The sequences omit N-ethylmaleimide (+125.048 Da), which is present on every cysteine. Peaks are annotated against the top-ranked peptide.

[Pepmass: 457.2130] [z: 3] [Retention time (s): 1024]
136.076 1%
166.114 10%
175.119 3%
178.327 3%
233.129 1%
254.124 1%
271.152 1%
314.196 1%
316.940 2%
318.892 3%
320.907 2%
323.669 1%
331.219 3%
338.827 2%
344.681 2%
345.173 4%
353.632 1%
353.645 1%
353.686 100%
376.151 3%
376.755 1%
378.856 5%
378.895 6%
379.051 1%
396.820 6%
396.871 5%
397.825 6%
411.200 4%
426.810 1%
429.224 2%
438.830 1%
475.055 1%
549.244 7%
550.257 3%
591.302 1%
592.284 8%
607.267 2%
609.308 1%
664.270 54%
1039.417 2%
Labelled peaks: {"175.119": "y(1)", "331.219": "y(2)", "166.114": "y(2)(2+)", "609.308": "y(4)", "353.686": "y(5)(2+)", "411.200": "y(6)(2+)", "271.152": "b(3)", "549.244": "b(5)", "664.270": "b(6)", "1039.417": "b(9)", "314.196": "y(2)-NH3", "429.224": "y(3)-NH3", "591.302": "y(4)-H2O", "592.284": "y(4)-NH3", "344.681": "y(5)-H2O(2+)", "345.173": "y(5)-NH3(2+)", "254.124": "b(3)-NH3", "376.151": "int(DPY)", "136.076": "imm. Y"}
Ranked matches:
  GGRYDDPYDRR (near certain, 99%)
Modifications: none | Intensity explained: 79% | Backbone bonds with an ion: 6 of 10 | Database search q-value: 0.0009 | Order taken from the database: G1-R3, Y4-D5, Y8-D9

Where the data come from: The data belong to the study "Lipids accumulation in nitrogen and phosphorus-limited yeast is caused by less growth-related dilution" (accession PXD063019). The study's record names Yarrowia lipolytica and Rhodotorula toruloides. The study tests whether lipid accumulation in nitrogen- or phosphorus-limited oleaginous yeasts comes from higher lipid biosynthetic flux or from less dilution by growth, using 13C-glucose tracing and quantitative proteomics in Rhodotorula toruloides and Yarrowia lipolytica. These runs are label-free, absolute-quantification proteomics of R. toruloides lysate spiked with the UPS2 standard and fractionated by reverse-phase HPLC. The sample: strain: IFO0880; material: cells; method: label-free data-dependent acquisition, Orbitrap Fusion Lumos. Proteins were digested with trypsin. Note that fragmentation was by HCD.